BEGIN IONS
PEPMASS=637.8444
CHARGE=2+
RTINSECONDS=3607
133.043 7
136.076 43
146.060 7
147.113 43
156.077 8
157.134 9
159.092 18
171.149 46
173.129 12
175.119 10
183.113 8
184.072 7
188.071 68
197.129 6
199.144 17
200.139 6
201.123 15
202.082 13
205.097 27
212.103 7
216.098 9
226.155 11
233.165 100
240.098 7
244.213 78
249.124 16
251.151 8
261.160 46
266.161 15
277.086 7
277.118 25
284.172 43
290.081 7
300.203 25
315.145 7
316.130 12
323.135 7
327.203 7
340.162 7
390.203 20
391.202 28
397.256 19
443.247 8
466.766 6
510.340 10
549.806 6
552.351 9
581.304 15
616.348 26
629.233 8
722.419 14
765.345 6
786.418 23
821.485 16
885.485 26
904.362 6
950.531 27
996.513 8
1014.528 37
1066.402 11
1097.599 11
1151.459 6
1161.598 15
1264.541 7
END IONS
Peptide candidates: {"IFEVM[Oxidation]EIIHK": "high, 99%"}
Mods: oxidation on M5 | Elemental formula: C59H95N13O16S | Theoretical neutral mass: 1273.6740 Da | Mass error: +0.2 ppm | Share of listed intensity explained: 42% | Backbone bonds with an ion: 8 of 9 | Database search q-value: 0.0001 | Observed mass: 1273.674 Da
Fragment matches: y1 (147.113), a2 (233.165), b2 (261.160), y2-18 (266.161), y2 (284.172), b3 (390.203), y3 (397.256), y7^2 (443.247), y4 (510.340), y9^2 (581.304), y6-64 (722.419), b6 (765.345), y6 (786.418), y7-64 (821.485), y7 (885.485), y8-64 (950.531), y8-18 (996.513), y8 (1014.528), y9-64 (1097.599), y9 (1161.598)

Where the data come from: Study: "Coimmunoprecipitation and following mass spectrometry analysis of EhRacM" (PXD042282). This sample is of Entamoeba histolytica HM-1:IMSS origin. Sample details: strain: HM-1:IMSS; material: trophozoites; genotype: HA-EhRacM overexpression; treatment: DSP crosslinking; medium: BIS medium; extract: anti-HA co-immunoprecipitation eluate. The digest was prepared with trypsin. Spectrometer: Orbitrap Fusion Lumos.